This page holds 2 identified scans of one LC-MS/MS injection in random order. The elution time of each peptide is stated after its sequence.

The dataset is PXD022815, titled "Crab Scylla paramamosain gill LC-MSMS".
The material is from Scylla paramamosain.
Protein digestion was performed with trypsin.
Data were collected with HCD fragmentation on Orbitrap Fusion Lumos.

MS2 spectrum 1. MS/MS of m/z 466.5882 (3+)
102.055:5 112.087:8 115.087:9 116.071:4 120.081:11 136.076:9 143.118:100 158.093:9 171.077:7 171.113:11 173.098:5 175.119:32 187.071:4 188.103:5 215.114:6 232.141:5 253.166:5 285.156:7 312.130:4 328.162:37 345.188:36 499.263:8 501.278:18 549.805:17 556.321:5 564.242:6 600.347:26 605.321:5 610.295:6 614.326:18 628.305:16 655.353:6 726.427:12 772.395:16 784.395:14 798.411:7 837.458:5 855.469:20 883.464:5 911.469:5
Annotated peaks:
175.119 → y1+
232.141 → y2+
345.188 → y3+
173.098 → y3++
501.278 → y5+
600.347 → y6+
772.395 → y8+
549.805 → y11++
614.326 → y12++
171.113 → b2+
798.411 → b8+
158.093 → y1-NH3+
215.114 → y2-NH3+
328.162 → y3-NH3+
911.469 → y9-NH3+
605.321 → y12-H2O++
143.118 → a2+
171.077 → internal P(+15.99)G
187.071 → internal EG
102.055 → E immonium
112.087 → R-NH3 immonium
Leading candidate: GIEGLRGDVGVP(+15.99)GR [90%]
Elution time: 26.6 minutes

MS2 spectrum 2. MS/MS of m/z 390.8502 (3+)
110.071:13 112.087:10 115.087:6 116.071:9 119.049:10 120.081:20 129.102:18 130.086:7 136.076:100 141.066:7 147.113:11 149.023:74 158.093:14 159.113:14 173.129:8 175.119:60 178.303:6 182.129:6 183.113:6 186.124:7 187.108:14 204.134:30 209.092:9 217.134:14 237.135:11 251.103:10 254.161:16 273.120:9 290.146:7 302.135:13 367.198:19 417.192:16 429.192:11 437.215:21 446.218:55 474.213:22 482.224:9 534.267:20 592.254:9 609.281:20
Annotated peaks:
175.119 → y1+
290.146 → y2+
437.215 → y3+
534.267 → y4+
254.161 → b2+
417.192 → b3+
474.213 → b4+
158.093 → y1-NH3+
273.120 → y2-NH3+
237.135 → b2-NH3+
446.218 → a4+
112.087 → R-NH3 immonium
120.081 → F immonium
136.076 → Y immonium
Leading candidate: RPM(+31.99)GYPFDR [90%]
Elution time: 20.1 minutes